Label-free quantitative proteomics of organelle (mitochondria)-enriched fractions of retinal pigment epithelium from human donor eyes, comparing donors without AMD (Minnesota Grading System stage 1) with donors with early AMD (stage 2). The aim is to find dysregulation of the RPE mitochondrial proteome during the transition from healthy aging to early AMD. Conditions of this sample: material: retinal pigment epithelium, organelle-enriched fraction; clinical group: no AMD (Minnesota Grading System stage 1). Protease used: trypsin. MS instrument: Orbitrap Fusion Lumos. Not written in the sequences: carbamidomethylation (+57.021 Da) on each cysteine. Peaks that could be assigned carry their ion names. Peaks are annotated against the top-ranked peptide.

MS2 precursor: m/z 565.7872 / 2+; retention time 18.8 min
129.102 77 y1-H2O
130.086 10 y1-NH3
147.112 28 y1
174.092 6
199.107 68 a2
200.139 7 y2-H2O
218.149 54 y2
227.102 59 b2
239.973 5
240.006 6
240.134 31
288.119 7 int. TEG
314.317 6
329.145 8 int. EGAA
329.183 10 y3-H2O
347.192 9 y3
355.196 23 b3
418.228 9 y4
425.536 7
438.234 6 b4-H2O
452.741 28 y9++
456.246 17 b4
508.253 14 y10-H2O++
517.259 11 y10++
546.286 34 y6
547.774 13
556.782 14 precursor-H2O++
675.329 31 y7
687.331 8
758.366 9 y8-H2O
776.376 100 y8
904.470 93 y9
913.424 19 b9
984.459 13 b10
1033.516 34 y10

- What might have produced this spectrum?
  PEKTEGAAEAK, probability 0.99

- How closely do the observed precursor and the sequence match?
  Theoretical m/z = 565.7880, thus error = -1.5 ppm.

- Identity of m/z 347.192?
  The signal at m/z 347.192 is annotated y3: the last 3 residues (EAK), charge 1+.

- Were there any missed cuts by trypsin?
  Yes, 1: after K3.